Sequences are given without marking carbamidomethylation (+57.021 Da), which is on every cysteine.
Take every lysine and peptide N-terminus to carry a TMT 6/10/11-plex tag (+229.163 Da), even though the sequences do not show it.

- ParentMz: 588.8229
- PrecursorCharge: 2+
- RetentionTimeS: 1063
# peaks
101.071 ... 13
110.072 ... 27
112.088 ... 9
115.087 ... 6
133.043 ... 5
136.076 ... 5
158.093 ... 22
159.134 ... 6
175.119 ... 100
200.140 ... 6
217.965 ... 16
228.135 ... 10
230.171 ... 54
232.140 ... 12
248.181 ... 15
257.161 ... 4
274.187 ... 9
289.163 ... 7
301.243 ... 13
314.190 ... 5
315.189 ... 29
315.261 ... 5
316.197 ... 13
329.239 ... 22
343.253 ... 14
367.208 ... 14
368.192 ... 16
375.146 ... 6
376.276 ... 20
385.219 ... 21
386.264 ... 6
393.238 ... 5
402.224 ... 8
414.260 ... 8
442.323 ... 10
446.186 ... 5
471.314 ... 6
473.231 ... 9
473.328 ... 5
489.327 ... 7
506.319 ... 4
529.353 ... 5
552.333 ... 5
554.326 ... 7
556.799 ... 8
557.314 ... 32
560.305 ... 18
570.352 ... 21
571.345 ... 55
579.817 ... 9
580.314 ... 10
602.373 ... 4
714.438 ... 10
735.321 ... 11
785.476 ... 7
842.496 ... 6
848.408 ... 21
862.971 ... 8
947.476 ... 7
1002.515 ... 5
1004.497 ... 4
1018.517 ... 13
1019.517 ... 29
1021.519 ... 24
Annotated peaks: y1+ +R = 175.12, y7+ = 735.32, y8+ +L = 848.41, b1+ +V = 329.24, b2+ +L = 442.32, b3+ +S = 529.35, b5+ +GQ = 714.44, b6+ +A = 785.48, b7+ +G = 842.50, b8+ +C = 1002.52, y1-NH3+ = 158.09, y3-NH3+ = 375.15, y4-NH3+ = 446.19, a1+ = 301.24, prec-H2O++ = 579.82, prec-NH3++ = 580.31, imm. Q = 101.07, imm. R-NH3 = 112.09, imm. C(cam) = 133.04, cleaved tag = 230.17
Hits:
- VLSGQAGCR [99%]
Modifications: only the fixed ones; Cleavages seen: 7 of 8; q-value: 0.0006; Protein match: Leucine-rich repeat-containing protein 41 (Lrrc41, Q5M9H1); Observed mass: 1175.631 Da; Residues whose order the peaks leave open: G4-Q5

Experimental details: The sample derives from Rattus norvegicus. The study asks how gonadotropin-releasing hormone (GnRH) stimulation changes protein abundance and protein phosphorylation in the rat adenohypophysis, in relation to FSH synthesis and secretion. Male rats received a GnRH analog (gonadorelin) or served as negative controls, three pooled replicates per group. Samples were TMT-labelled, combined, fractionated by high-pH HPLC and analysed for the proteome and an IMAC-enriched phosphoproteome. Conditions of this sample: material: adenohypophysis; multiplexed conditions: negative control and GnRH (gonadorelin) treated. enzyme=trypsin. Acquisition: HCD on Q Exactive HF.